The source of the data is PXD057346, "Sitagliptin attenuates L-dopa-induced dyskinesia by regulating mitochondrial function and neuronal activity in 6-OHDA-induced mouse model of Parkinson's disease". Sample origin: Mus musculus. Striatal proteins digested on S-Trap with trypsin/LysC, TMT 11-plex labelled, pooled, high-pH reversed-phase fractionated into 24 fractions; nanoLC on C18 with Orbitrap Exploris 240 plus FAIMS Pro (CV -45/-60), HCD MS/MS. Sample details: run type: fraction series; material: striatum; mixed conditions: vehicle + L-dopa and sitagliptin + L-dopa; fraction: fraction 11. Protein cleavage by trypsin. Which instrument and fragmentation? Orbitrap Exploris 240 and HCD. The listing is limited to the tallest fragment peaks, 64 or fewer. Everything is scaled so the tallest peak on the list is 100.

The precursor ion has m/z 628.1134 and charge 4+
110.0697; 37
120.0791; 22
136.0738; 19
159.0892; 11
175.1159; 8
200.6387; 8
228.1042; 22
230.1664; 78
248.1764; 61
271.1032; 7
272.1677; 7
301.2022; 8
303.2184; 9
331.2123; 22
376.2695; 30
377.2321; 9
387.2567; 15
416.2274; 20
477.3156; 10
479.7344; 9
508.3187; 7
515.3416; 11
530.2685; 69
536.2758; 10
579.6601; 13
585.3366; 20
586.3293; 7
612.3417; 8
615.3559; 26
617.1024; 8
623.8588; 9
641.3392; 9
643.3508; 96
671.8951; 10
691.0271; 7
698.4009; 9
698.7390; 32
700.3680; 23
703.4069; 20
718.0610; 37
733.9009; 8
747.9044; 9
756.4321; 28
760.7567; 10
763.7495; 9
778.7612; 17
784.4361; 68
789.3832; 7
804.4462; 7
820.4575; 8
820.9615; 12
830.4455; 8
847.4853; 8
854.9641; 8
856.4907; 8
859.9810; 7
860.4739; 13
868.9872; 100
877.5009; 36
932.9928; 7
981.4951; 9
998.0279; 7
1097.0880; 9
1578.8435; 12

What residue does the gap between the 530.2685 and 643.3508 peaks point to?
The residue matching the gap of 113.0823 is leucine or isoleucine (L/I), residue mass 113.0841.

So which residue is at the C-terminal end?
K (lysine).

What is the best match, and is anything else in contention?
(+229.16)-ADNLIPGTRAQQLEQIRK(+229.16)
Chance of being right: 99%

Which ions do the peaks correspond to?
y1 +K(+229.16) 376.2695; y4++ +QIR 387.2567; y6++ +LE 508.3187; y9++ +AQQ 671.8951; y13++ 877.5009; y13+++ 585.3366; y16+++ +NLI 698.7390; b1 +(+229.16)-A 301.2022; b2 +D 416.2274; b3 +N 530.2685; b4 +L 643.3508; b5 +I 756.4321; b12++ 747.9044; b13++ +L 804.4462; b15++ +EQ 932.9928; y2-NH3 515.3416; y12-NH3++ 820.4575; y13-NH3++ 868.9872; a4 615.3559; prec-NH3++++ 623.8588; tag ion 230.1664; y12-NH3++ M+1 820.9615

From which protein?
Inositol-3-phosphate synthase 1 (Isyna1, Q9JHU9), residues 192 to 209.

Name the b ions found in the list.
b1, b2, b3, b4, b5, b12, b13 and b15.

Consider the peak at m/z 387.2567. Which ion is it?
mz=387.2567; ion=y4++; description=the last 4 residues (QIRK), charge 2+

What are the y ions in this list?
y1, y4, y6, y9, y13 and y16.